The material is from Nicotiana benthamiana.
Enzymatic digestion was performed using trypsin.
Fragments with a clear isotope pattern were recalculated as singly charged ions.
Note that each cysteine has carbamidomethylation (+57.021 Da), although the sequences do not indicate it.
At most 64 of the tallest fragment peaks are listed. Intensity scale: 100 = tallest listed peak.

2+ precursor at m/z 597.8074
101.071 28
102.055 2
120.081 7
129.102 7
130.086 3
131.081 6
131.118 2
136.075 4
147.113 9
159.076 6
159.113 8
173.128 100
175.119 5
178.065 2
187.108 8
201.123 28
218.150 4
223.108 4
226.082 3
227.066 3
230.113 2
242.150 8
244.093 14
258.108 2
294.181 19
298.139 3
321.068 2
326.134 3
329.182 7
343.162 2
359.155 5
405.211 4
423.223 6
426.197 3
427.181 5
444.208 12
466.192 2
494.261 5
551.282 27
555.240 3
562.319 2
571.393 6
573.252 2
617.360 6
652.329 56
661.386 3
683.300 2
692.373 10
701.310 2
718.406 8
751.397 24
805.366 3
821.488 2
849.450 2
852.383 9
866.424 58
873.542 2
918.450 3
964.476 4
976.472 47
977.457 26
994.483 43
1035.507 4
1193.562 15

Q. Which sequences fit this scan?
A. SLQDVTGAEFK
How sure: 0.90

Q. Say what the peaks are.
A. immonium Q = 101.071, immonium E = 102.055, immonium F = 120.081, y1-18 = 129.102, y1-17 = 130.086, int TG-28 = 131.081, y1 = 147.113, int TG = 159.076, a2 = 173.128, b2 = 201.123, int TGA = 230.113, int LQ = 242.150, int QD = 244.093, int GAE = 258.108, y2 = 294.181, b3 = 329.182, int QDV = 343.162, int TGAE = 359.155, y3-18 = 405.211, y3 = 423.223, b4-18 = 426.197, b4-17 = 427.181, b4 = 444.208, y4 = 494.261, y5 = 551.282, y6 = 652.329, y7 = 751.397, y8 = 866.424, y9-18 = 976.472, y9-17 = 977.457, y9 = 994.483

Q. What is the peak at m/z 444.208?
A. It is b4 at m/z 444.208: the first 4 residues (SLQD), charge 1+.